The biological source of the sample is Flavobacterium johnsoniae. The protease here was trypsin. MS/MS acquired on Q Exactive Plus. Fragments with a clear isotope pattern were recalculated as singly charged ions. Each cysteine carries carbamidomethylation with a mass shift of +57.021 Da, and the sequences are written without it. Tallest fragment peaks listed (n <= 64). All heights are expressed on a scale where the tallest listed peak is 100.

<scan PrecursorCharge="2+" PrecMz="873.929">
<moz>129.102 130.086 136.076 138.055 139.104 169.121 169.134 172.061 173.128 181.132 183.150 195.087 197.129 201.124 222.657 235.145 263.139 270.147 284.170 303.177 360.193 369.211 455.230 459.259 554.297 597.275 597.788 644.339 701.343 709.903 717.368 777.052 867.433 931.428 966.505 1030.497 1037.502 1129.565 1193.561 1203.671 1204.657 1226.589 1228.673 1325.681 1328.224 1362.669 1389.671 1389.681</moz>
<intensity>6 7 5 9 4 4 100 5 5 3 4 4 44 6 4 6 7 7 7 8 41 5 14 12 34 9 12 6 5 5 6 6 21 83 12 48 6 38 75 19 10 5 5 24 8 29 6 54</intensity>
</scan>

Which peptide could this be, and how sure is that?
[Gln->pyro-Glu]-QFVPVYVTENM[Oxidation]VGHK - 99%

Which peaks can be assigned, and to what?
y1-18 129.102; y1-17 130.086; immonium Y 136.076; int. VP-28 169.134; int. VT-28 173.128; int. GH 195.087; int. VP 197.129; int. VT 201.124; int. VY-28 235.145; int. VY 263.139; y2 284.170; int. PVY 360.193; b4 455.230; int. VPVY 459.259; b5 554.297; y10^2 597.275; y6 701.343; b6 717.368; y8-64 867.433; y8 931.428; y9-64 966.505; y9 1030.497; y10-64 1129.565; y10 1193.561; y12-64 1325.681; y12 1389.681

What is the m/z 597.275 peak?
m/z 597.275 = y10^2; the last 10 residues (YVTENMVGHK), charge 2+.